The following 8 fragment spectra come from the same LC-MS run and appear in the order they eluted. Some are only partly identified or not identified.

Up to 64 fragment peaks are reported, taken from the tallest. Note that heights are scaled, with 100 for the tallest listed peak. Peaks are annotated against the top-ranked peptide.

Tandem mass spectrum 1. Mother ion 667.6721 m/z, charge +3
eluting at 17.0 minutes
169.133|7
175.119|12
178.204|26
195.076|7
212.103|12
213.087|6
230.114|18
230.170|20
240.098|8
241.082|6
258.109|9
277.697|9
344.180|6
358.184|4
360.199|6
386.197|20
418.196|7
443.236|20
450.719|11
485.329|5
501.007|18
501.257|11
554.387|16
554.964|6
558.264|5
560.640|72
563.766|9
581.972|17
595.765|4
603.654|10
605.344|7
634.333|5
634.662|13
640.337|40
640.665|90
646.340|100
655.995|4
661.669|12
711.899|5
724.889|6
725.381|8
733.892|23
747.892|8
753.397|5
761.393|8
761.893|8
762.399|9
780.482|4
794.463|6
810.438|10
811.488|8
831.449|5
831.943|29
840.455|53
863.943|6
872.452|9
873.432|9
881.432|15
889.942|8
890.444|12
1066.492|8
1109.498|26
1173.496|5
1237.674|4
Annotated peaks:
175.119	y_1 +R
360.199	y_3 +AN
418.196	y_7^2
595.765	y_10^2 +PEE
872.452	y_13^2 +PVK(+229.16)
581.972	y_13^3
258.109	b_2 +QE
811.488	b_5 +PVK(+229.16)
747.892	b_11^2
443.236	y_4-CH4SO
558.264	y_5-CH4SO
386.197	y_7-CH4SO^2
1173.496	y_10-NH3
563.766	y_10-CH4SO^2
840.455	y_13-CH4SO^2
863.943	y_13-NH3^2
240.098	b_2-H2O
241.082	b_2-NH3
794.463	b_5-NH3
230.114	a_2
646.340	prec-CH4SO^3
661.669	prec-H2O^3
230.170	cleaved tag
Peptide call: QEPVK(+229.16)PEEGRDM(+15.99)ANR (prob. 0.80); anything else (prob. 0.20)
Precursor neutral mass: 1999.994 Da

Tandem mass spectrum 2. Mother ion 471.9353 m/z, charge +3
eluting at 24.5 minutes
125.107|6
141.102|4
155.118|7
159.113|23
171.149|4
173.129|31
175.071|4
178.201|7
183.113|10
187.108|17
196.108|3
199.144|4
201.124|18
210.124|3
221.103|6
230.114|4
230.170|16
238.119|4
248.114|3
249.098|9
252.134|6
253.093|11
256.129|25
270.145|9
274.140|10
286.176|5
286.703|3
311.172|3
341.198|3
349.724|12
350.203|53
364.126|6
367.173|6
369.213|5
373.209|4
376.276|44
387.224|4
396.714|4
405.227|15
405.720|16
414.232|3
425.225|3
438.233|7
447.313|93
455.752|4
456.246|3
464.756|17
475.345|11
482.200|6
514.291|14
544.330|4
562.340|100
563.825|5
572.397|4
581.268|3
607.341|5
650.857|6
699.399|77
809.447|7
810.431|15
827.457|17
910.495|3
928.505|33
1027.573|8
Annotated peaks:
376.276	y_1 +K(+229.16)
447.313	y_2 +A
562.340	y_3 +D
699.399	y_4 +H
350.203	y_4^2
827.457	y_5 +Q
414.232	y_5^2
928.505	y_6 +T
464.756	y_6^2
1027.573	y_7 +V
514.291	y_7^2
563.825	y_8^2 +V
607.341	y_9^2 +S
650.857	y_10^2 +S
201.124	b_2 +LS
387.224	b_4 +SV
544.330	y_3-H2O
341.198	y_4-H2O^2
809.447	y_5-H2O
810.431	y_5-NH3
405.227	y_5-H2O^2
405.720	y_5-NH3^2
910.495	y_6-H2O
455.752	y_6-H2O^2
456.246	y_6-NH3^2
183.113	b_2-H2O
270.145	b_3-H2O
369.213	b_4-H2O
173.129	a_2
159.113	int SV-CO
171.149	int VV-CO
175.071	int SS
187.108	int SV
199.144	int VV
230.114	int TQ
253.093	int HD
256.129	int SSV-H2O
274.140	int SSV
286.176	int SVV
367.173	int TQH
373.209	int SSVV
482.200	int TQHD
230.170	cleaved tag
Peptide call: LSSVVTQHDAK(+229.16) (prob. 0.99)
Precursor error: +1.0 ppm
Share of listed intensity explained: 87%
Precursor neutral mass: 1412.784 Da

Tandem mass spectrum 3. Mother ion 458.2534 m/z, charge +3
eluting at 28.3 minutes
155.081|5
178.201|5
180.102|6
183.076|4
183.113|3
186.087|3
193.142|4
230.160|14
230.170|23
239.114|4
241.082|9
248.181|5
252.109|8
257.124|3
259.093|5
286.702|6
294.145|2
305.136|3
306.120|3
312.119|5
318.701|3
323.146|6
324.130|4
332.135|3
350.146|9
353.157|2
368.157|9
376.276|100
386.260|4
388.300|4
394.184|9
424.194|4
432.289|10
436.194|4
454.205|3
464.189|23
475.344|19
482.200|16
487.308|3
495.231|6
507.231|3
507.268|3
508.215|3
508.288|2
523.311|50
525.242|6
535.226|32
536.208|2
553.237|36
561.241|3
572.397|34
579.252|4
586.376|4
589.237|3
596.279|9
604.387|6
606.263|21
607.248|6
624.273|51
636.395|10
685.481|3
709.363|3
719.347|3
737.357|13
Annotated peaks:
376.276	y_1 +K(+229.16)
523.311	y_2 +M(+15.99)
636.395	y_3 +I
318.701	y_3^2
368.157	b_3 +ETH
482.200	b_4 +N
553.237	b_5 +A
624.273	b_6 +A
737.357	b_7 +I
572.397	y_3-CH4SO
286.702	y_3-CH4SO^2
685.481	y_4-CH4SO
350.146	b_3-H2O
464.189	b_4-H2O
535.226	b_5-H2O
536.208	b_5-NH3
606.263	b_6-H2O
607.248	b_6-NH3
719.347	b_7-H2O
454.205	a_4
525.242	a_5
596.279	a_6
709.363	a_7
186.087	int NA
239.114	int TH
252.109	int HN
257.124	int NAA
323.146	int HNA
353.157	int THN
394.184	int HNAA
424.194	int THNA
230.170	cleaved tag
Peptide call: ETHNAAIIM(+15.99)K(+229.16) (prob. 0.99)
Precursor error: +0.0 ppm
Share of listed intensity explained: 76%
Precursor neutral mass: 1371.738 Da

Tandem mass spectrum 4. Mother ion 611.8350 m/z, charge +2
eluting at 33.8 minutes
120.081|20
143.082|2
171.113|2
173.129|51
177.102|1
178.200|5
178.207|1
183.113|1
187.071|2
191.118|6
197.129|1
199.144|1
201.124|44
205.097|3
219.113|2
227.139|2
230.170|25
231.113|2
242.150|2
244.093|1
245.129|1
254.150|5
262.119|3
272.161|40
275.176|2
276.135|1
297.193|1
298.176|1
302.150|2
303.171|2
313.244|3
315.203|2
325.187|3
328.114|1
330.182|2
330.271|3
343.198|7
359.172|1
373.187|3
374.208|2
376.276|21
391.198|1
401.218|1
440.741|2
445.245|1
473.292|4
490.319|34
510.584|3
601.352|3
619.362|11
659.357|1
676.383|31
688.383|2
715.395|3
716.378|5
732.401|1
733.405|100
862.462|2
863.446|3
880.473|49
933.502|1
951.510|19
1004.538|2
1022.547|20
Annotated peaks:
376.276	y_1 +K(+229.16)
490.319	y_2 +N
619.362	y_3 +E
676.383	y_4 +G
733.405	y_5 +G
880.473	y_6 +F
440.741	y_6^2
951.510	y_7 +A
1022.547	y_8 +A
201.124	b_2 +TV
272.161	b_3 +A
343.198	b_4 +A
473.292	y_2-NH3
601.352	y_3-H2O
659.357	y_4-NH3
715.395	y_5-H2O
716.378	y_5-NH3
862.462	y_6-H2O
863.446	y_6-NH3
933.502	y_7-H2O
1004.538	y_8-H2O
183.113	b_2-H2O
254.150	b_3-H2O
325.187	b_4-H2O
173.129	a_2
315.203	a_4
143.082	int AA
171.113	int VA
177.102	int FG-CO
187.071	int GE
191.118	int AF-CO
205.097	int FG
219.113	int AF
242.150	int VAA
244.093	int EN
262.119	int FGG
276.135	int AFG
120.081	immonium F
230.170	cleaved tag
Peptide call: TVAAFGGENK(+229.16) (prob. 0.99)
Precursor error: -0.2 ppm
Share of listed intensity explained: 92%
Precursor neutral mass: 1221.655 Da

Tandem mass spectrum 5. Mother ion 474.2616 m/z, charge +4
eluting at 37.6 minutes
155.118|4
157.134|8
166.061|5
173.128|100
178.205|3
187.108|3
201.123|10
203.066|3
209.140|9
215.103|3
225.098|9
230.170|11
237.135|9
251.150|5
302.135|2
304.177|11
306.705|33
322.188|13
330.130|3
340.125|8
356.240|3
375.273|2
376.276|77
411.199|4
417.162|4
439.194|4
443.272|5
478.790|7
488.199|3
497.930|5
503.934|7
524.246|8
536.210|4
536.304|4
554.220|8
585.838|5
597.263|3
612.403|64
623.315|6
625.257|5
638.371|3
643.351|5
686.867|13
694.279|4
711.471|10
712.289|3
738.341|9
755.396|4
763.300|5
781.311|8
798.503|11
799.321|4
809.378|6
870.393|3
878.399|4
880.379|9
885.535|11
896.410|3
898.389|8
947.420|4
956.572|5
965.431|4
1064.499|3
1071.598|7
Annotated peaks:
376.276	y_1 +K(+229.16)
612.403	y_3 +HV
306.705	y_3^2
711.471	y_4 +V
356.240	y_4^2
798.503	y_5 +S
885.535	y_6 +S
443.272	y_6^2
956.572	y_7 +A
478.790	y_7^2
1071.598	y_8 +D
536.304	y_8^2
585.838	y_9^2 +V
643.351	y_10^2 +D
686.867	y_11^2 +S
755.396	y_12^2 +H
503.934	y_12^3
201.123	b_2 +TV
173.128	a_2
187.108	int SV
203.066	int SD
209.140	int VH-CO
215.103	int DV
225.098	int HS
237.135	int VH
251.150	int IH
302.135	int SDV
322.188	int AIH
330.130	int DVD
340.125	int HSD
411.199	int SSVH
417.162	int SDVD
439.194	int HSDV
230.170	cleaved tag
Peptide call: TVAIHSDVDASSVHVK(+229.16) (prob. 0.99)
Precursor error: +0.7 ppm
Share of listed intensity explained: 76%
Precursor neutral mass: 1893.017 Da

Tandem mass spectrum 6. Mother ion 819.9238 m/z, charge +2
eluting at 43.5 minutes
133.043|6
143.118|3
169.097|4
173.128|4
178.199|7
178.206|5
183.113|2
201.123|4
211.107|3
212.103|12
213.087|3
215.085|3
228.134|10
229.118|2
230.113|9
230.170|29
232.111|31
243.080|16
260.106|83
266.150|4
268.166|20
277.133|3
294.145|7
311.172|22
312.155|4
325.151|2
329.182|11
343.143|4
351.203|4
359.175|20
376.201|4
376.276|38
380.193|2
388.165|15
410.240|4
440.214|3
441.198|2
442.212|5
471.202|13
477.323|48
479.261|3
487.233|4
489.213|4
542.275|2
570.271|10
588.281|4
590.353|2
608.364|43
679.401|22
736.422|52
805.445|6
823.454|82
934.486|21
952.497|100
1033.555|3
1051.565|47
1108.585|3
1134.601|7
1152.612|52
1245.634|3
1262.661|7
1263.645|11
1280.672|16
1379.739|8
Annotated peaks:
376.276	y_1 +K(+229.16)
477.323	y_2 +T
608.364	y_3 +M
679.401	y_4 +A
736.422	y_5 +G
823.454	y_6 +S
952.497	y_7 +E
1051.565	y_8 +V
1152.612	y_9 +T
1280.672	y_10 +Q
1379.739	y_11 +V
260.106	b_2 +VC(+57.02)
359.175	b_3 +V
487.233	b_4 +Q
588.281	b_5 +T
590.353	y_3-H2O
805.445	y_6-H2O
934.486	y_7-H2O
1033.555	y_8-H2O
1134.601	y_9-H2O
1262.661	y_10-H2O
1263.645	y_10-NH3
570.271	b_5-H2O
232.111	a_2
173.128	int TV-CO
183.113	int TV-H2O
201.123	int TV
211.107	int VE-H2O
212.103	int QT-H2O
228.134	int VQ
229.118	int VE
230.113	int QT
311.172	int VQT-H2O
329.182	int VQT
388.165	int C(+57.02)VQ
489.213	int C(+57.02)VQT
133.043	immonium C(cam)
230.170	cleaved tag
Peptide call: VC(+57.02)VQTVESGAMTK(+229.16) (prob. 0.99)
Precursor error: +0.7 ppm
Share of listed intensity explained: 86%
Precursor neutral mass: 1637.833 Da

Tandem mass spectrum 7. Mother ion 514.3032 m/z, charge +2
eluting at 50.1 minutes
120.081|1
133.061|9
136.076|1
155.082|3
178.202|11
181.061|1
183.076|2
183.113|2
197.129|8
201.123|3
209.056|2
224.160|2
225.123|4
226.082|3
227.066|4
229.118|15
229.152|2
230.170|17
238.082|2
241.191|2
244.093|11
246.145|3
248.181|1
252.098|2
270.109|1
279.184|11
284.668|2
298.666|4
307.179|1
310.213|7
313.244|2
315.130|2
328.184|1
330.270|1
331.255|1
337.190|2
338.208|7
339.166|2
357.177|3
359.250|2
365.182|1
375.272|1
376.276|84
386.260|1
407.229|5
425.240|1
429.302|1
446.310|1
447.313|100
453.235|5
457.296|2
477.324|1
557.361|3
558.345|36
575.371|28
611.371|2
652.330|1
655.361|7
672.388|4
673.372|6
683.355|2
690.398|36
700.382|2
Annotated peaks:
376.276	y_1 +K(+229.16)
477.324	y_2 +T
357.177	b_3 +QVE
652.330	b_6 +PPT
359.250	y_1-NH3
339.166	b_3-H2O
230.170	cleaved tag
Peptide call: QVEPPTK(+229.16) (prob. 0.85); anything else (prob. 0.15)
Precursor error: +0.6 ppm
Share of listed intensity explained: 22%
Precursor neutral mass: 1026.592 Da

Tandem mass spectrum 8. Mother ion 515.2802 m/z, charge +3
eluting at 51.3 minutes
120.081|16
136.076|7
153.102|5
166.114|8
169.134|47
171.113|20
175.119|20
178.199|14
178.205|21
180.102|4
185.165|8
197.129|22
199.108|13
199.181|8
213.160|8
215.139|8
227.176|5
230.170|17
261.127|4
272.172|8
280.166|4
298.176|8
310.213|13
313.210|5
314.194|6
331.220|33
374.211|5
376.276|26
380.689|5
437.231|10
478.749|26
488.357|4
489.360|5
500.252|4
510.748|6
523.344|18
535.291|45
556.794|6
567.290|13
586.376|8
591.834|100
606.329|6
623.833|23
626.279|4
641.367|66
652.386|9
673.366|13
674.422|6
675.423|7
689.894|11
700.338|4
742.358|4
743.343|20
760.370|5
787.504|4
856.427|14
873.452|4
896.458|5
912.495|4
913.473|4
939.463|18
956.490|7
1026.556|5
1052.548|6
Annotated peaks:
175.119	y_1 +R
331.220	y_2 +R
166.114	y_2^2
760.370	y_6
380.689	y_6^2
873.452	y_7 +L
437.231	y_7^2
510.748	y_8^2 +M(+15.99)
567.290	y_9^2 +L
623.833	y_10^2 +L
673.366	y_11^2 +V
199.108	b_2 +TP
298.176	b_3 +V
313.210	y_2-H2O
314.194	y_2-NH3
742.358	y_6-H2O
743.343	y_6-NH3
856.427	y_7-NH3
956.490	y_8-CH4SO
478.749	y_8-CH4SO^2
535.291	y_9-CH4SO^2
591.834	y_10-CH4SO^2
641.367	y_11-CH4SO^2
280.166	b_3-H2O
171.113	a_2
310.213	int PVL
374.211	int LLM(+15.99)
Peptide call: TPVLLM(+15.99)LGQEDRR (prob. 0.99)
Precursor error: -0.0 ppm
Share of listed intensity explained: 57%
Precursor neutral mass: 1542.819 Da

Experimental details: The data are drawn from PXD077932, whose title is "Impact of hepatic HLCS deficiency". Derived from Mus musculus. Recorded for this sample: run type: fraction series; material: liver; genotype: Hlcs floxed; time: 24 h fasted; tmt mix: eGFP-injected control and iCre-injected Hlcs liver knockout; fraction: 21. Proteins were proteolysed with trypsin. The spectra come from Orbitrap Fusion Lumos, and fragmentation was by HCD.